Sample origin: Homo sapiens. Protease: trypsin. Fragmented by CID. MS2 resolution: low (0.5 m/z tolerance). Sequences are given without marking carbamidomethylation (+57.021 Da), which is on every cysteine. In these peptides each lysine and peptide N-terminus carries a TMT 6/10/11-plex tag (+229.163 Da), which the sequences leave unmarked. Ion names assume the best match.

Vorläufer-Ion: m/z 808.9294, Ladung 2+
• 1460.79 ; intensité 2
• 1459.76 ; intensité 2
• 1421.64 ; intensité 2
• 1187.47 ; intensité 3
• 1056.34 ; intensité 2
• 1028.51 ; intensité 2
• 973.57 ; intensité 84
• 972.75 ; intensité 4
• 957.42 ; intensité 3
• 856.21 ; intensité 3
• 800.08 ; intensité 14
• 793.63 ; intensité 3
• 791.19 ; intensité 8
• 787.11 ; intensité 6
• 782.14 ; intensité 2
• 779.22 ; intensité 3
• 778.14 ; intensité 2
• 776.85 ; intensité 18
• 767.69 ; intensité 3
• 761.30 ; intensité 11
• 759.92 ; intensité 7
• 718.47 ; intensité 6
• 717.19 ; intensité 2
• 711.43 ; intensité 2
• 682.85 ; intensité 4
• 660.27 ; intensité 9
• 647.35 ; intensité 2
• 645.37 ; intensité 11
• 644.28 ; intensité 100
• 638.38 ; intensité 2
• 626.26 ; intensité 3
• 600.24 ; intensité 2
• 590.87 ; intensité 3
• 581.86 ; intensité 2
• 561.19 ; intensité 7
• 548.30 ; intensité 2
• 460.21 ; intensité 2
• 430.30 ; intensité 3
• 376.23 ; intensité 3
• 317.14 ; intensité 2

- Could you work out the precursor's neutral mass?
  1615.844 Da, where the mass equals 2 times (m/z − 1.00728).

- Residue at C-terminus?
  That is arginine (R).

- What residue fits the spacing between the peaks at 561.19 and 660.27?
  Delta = 99.08; match: valine (V) (residue mass 99.07).

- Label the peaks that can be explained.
  - 317.14: b1
- 430.30: b2
- 460.21: y4
- 561.19: b3
- 626.26: y6-H2O
- 644.28: y6
- 645.37: y6 iso1
- 660.27: b4
- 761.30: b5
- 800.08: precursor-H2O^2
- 856.21: y8
- 957.42: y9
- 973.57: b7
- 1187.47: y11

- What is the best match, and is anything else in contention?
  SIMVTPDPSTPSR
How sure: 99%